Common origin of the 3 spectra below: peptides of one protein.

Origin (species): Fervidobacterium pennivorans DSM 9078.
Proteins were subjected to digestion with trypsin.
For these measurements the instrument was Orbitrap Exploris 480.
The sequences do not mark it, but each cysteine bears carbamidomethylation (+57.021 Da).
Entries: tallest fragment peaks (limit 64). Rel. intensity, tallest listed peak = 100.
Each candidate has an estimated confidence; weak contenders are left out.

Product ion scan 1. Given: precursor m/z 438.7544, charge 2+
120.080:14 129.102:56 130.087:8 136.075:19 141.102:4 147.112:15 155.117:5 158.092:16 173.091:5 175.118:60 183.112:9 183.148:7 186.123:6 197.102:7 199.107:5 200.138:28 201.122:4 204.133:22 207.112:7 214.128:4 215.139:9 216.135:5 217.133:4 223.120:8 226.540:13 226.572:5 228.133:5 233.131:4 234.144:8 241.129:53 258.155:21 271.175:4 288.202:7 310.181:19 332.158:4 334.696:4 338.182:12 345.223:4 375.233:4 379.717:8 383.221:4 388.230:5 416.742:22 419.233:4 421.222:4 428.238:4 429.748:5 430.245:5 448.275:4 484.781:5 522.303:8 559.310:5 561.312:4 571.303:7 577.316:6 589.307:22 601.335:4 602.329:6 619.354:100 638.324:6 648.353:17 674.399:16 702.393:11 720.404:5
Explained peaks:
y1: 175.118
y2: 288.202
y3: 375.233
y4: 522.303
y5: 619.354
y5^2+: 310.181
y6^2+: 388.230
b2: 258.155
b5: 589.307
b6: 702.393
y1-NH3: 158.092
y2-NH3: 271.175
y5-NH3: 602.329
y6-NH3^2+: 379.717
b2-NH3: 241.129
b3-NH3: 338.182
a5: 561.312
a6: 674.399
precursor-H2O^2+: 429.748
precursor-NH3^2+: 430.245
internal SI-H2O: 183.112
internal SI: 201.122
internal PFS: 332.158
imm. F: 120.080
Likeliest peptide: TRPFSIR, almost certain, 99%

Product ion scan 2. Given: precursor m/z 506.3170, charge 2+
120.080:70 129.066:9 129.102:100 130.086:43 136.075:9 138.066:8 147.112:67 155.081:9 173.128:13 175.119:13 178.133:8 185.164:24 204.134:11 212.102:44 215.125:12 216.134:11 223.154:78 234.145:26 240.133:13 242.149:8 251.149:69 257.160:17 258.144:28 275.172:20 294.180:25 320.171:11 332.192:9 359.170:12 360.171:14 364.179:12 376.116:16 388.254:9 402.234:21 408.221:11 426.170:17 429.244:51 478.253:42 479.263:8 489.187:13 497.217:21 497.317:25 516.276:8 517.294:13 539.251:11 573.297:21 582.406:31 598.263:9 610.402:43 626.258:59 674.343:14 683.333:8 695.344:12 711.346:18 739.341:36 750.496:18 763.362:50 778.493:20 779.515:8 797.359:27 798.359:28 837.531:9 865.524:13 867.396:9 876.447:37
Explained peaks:
y1: 147.112
y2: 234.145
y4: 402.234
b4: 497.317
b5: 610.402
b7: 778.493
b8: 865.524
y1-H2O: 129.102
y1-NH3: 130.086
y2-H2O: 216.134
a5: 582.406
a7: 750.496
a8: 837.531
Likeliest peptide: RIINIPASK, highly likely, 95%
Looks chimeric with: HLMDELQK (2+, m/z 507.26): b2 251.149, y2 275.172, y3 388.254, b4 497.217, y4 517.294, b5 626.258, b6 739.341, y6 763.362, b7 867.396, y7 876.447

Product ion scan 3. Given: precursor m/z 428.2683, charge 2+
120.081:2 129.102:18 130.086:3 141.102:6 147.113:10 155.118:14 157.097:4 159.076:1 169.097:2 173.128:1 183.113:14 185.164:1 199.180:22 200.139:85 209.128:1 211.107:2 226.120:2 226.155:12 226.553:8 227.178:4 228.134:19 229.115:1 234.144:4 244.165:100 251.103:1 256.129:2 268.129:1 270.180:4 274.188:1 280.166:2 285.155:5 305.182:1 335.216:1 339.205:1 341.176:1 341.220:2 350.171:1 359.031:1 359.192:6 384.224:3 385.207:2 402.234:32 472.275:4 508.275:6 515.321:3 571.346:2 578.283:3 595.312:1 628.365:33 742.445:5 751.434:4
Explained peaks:
y1: 147.113
y2: 234.144
y3: 305.182
y4: 402.234
y5: 515.321
y7: 742.445
b2: 227.178
b3: 341.220
y1-H2O: 129.102
y1-NH3: 130.086
y4-H2O: 384.224
y4-NH3: 385.207
a2: 199.180
Likeliest peptide: IINIPASK, almost certain, 99%
Looks chimeric with: NIGVIDPK (2+, m/z 428.25): b2 228.134, y2 244.165, b3 285.155, y3 359.192, y4 472.275, y5 571.346, y6 628.365

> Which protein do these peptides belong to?
2-oxoacid:ferredoxin oxidoreductase, gamma subunit (Ferpe_1136, H9UCJ4).

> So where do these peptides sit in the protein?
TRPFSIR (2-8), RIINIPASK (112-120), IINIPASK (113-120).

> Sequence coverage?
That is 16 of 198 residues, so 8%.